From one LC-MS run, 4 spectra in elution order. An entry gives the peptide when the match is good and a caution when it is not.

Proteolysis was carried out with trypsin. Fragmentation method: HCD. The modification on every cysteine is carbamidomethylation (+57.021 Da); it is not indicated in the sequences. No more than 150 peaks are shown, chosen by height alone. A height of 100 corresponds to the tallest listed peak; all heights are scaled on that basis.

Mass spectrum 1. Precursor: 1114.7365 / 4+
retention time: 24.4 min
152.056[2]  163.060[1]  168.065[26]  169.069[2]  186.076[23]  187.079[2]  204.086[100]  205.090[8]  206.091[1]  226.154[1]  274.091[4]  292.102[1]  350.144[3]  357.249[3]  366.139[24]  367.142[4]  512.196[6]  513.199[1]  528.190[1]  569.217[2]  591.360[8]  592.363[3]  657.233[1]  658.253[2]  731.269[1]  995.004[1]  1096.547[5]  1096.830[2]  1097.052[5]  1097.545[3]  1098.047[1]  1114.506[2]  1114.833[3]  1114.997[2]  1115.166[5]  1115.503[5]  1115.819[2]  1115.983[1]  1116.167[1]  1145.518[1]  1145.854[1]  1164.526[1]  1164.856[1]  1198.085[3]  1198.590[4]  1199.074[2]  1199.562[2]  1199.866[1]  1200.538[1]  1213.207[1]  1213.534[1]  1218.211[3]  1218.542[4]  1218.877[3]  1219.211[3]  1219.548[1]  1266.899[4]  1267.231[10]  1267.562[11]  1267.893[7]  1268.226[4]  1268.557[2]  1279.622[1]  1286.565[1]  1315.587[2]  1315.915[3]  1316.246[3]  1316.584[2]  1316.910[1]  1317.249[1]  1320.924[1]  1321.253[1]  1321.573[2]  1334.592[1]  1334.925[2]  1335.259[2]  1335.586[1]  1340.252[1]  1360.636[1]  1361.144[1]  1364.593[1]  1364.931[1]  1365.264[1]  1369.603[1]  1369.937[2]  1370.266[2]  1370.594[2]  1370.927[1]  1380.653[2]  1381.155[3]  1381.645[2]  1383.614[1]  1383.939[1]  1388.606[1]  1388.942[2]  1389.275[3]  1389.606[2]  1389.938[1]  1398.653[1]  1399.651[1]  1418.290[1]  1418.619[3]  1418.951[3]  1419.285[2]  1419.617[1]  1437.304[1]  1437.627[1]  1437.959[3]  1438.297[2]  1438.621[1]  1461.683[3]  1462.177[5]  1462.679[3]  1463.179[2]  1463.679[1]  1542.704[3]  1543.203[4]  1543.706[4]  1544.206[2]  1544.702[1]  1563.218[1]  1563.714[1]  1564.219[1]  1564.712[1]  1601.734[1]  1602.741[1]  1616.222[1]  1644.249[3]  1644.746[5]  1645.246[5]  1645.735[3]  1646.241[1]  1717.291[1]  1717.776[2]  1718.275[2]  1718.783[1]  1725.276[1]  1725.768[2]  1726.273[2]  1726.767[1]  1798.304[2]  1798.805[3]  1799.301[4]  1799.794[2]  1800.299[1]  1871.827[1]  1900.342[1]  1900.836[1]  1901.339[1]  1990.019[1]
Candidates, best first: no peptide assigned

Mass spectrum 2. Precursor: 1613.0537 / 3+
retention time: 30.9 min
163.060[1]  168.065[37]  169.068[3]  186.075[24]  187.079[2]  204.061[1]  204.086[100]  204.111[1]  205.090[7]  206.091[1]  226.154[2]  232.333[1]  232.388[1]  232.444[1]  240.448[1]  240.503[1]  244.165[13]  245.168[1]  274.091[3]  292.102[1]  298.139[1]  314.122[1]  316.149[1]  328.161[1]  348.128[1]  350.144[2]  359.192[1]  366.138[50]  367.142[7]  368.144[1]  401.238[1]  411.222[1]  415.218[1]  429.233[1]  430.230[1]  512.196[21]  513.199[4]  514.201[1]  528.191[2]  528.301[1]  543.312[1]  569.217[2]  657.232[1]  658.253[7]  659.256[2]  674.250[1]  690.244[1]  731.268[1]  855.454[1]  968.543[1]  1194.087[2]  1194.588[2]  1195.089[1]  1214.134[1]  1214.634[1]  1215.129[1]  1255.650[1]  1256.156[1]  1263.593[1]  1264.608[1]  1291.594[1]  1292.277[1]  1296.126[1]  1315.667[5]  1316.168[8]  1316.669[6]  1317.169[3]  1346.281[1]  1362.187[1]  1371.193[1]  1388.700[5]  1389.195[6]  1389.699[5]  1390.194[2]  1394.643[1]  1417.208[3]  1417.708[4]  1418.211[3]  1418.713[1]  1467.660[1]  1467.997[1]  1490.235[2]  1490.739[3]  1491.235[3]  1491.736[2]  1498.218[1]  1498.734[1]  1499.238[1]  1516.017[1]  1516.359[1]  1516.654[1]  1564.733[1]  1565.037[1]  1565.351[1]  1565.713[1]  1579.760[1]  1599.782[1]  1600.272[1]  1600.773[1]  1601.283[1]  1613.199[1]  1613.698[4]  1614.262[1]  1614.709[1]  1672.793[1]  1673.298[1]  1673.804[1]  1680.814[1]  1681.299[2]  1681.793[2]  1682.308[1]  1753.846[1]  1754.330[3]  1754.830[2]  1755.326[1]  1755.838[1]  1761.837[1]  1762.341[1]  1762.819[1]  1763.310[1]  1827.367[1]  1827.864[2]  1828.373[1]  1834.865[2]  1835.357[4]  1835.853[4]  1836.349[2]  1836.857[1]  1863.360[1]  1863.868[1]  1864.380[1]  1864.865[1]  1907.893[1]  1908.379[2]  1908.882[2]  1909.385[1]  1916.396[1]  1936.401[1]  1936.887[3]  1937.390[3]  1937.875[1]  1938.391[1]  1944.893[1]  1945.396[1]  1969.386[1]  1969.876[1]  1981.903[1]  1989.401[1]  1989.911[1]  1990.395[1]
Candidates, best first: unassigned

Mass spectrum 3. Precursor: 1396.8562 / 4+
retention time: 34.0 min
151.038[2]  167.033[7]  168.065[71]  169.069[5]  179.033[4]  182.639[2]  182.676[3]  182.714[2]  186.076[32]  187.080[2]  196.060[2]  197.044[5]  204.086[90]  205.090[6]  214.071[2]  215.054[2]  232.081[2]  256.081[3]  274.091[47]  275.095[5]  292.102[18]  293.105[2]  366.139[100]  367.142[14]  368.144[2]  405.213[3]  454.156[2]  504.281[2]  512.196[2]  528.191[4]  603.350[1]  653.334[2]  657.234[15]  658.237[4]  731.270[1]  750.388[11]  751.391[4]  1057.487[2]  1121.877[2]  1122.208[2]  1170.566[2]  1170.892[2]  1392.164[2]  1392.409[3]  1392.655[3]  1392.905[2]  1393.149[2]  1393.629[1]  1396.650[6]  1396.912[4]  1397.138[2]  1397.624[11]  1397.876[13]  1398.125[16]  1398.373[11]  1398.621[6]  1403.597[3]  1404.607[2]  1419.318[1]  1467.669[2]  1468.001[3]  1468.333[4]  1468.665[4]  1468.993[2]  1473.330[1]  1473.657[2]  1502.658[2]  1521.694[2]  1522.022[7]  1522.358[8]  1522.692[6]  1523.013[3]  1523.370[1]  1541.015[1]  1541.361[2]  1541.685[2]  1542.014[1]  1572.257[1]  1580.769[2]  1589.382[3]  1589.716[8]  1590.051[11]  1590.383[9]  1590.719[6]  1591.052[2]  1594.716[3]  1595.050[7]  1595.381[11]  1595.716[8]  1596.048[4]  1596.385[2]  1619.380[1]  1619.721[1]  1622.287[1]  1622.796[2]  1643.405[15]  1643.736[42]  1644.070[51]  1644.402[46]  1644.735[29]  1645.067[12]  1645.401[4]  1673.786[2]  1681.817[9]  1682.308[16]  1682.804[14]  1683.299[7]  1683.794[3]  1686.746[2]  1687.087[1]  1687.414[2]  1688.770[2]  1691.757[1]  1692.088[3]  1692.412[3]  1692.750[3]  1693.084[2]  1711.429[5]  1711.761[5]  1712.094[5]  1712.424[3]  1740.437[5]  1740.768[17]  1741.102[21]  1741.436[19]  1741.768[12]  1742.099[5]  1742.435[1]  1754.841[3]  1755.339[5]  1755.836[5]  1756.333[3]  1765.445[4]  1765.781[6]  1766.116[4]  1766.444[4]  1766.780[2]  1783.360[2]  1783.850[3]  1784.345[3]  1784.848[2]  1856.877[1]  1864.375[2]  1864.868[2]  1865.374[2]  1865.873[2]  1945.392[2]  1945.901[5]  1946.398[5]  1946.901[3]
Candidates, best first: {"YIQVVYLHNNN(HexNAc5Hex6Fuc1NeuAc1)ISVVGSSDFCPPGHNTK": 0.90}
What each peak is:
mz,ion
168.065,HexNAc-2H2O oxonium
169.069,HexNAc-2H2O oxonium isotope
186.076,HexNAc-H2O oxonium
187.080,HexNAc-H2O oxonium isotope
204.086,HexNAc oxonium
205.090,HexNAc oxonium isotope
274.091,NeuAc-H2O oxonium
275.095,NeuAc-H2O oxonium isotope
292.102,NeuAc oxonium
293.105,NeuAc oxonium isotope
366.139,HexHexNAc oxonium
367.142,HexHexNAc oxonium isotope
368.144,HexHexNAc oxonium 2nd isotope
405.213,b3
504.281,b4
512.196,HexHexNAcFuc oxonium
528.191,Hex2HexNAc oxonium
603.350,b5
653.334,y6
657.234,HexHexNAcNeuAc oxonium
658.237,HexHexNAcNeuAc oxonium isotope
750.388,y7
751.391,y7 isotope
1057.487,y9
1403.597,y13
1404.607,y13 isotope
1502.658,y14
1681.817,Y1 2+
1682.308,Y1 2+ isotope
1682.804,Y1 2+ 2nd isotope
1683.299,Y1 2+ 3rd isotope
1688.770,y16
1754.841,Y1+Fuc 2+
1755.339,Y1+Fuc 2+ isotope
1755.836,Y1+Fuc 2+ 2nd isotope
1756.333,Y1+Fuc 2+ 3rd isotope
1783.360,Y2 2+
1783.850,Y2 2+ isotope
1784.345,Y2 2+ 2nd isotope
1784.848,Y2 2+ 3rd isotope
1864.375,Y3 2+
1864.868,Y3 2+ isotope
1865.374,Y3 2+ 2nd isotope
1865.873,Y3 2+ 3rd isotope
1945.392,Y4 2+
1945.901,Y4 2+ isotope
1946.398,Y4 2+ 2nd isotope
1946.901,Y4 2+ 3rd isotope

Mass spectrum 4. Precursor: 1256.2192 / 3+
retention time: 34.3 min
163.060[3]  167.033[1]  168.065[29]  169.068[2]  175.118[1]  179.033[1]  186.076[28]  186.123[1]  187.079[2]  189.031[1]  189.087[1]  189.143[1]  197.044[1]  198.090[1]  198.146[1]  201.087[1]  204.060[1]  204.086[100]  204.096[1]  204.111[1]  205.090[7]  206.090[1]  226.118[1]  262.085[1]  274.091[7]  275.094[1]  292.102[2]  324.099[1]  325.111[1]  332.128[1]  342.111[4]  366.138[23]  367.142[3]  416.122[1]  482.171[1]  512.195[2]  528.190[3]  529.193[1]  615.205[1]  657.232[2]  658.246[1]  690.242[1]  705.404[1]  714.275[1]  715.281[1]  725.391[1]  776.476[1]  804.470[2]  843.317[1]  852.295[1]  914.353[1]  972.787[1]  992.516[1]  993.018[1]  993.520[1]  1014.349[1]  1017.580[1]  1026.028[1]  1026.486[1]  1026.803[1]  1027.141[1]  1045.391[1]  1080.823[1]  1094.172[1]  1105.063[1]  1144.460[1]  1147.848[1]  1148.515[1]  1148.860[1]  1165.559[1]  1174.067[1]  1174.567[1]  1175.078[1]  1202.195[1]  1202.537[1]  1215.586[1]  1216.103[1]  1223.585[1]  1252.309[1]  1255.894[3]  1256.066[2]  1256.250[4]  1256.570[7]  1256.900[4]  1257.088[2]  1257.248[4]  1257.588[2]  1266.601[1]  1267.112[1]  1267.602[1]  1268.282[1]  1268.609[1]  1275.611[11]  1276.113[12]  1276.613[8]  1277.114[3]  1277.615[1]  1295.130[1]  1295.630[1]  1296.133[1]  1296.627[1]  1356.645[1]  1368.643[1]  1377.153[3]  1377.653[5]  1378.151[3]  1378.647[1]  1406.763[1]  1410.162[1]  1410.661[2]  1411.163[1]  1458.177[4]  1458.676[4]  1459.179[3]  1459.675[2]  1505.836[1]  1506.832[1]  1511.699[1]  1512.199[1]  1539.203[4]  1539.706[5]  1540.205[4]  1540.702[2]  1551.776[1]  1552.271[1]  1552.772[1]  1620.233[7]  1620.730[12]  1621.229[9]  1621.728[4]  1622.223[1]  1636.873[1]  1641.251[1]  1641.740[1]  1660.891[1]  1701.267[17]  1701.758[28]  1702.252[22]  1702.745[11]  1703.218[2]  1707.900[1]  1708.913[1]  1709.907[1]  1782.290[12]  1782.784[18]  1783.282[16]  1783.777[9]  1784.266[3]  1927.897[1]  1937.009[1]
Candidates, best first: {"LAGKPTHVNVSVVMAEVDGTCY plus an N-glycan near 1420 Da; its composition is open": 0.90}
What each peak is:
mz,ion
168.065,HexNAc-2H2O oxonium
169.068,HexNAc-2H2O oxonium isotope
186.076,HexNAc-H2O oxonium
186.123,internal-GK
187.079,HexNAc-H2O oxonium isotope
201.087,internal-AE
204.086,HexNAc oxonium
205.090,HexNAc oxonium isotope
262.085,internal-TC
324.099,y2-H2O
332.128,internal-MAE
342.111,y2
366.138,HexHexNAc oxonium
367.142,HexHexNAc oxonium isotope
482.171,y4-H2O
528.190,Hex2HexNAc oxonium
529.193,Hex2HexNAc oxonium isotope
615.205,y5
714.275,y6
715.281,y6 isotope
776.476,a8
804.470,b8
843.317,y7
1045.391,y9
1275.611,Y1 2+
1276.113,Y1 2+ isotope
1276.613,Y1 2+ 2nd isotope
1277.114,Y1 2+ 3rd isotope
1377.153,Y2 2+
1377.653,Y2 2+ isotope
1378.151,Y2 2+ 2nd isotope
1378.647,Y2 2+ 3rd isotope
1458.177,Y3 2+
1458.676,Y3 2+ isotope
1459.179,Y3 2+ 2nd isotope
1459.675,Y3 2+ 3rd isotope
1539.203,Y4 2+
1539.706,Y4 2+ isotope
1540.205,Y4 2+ 2nd isotope
1540.702,Y4 2+ 3rd isotope
1620.233,Y5 2+
1620.730,Y5 2+ isotope
1621.229,Y5 2+ 2nd isotope
1621.728,Y5 2+ 3rd isotope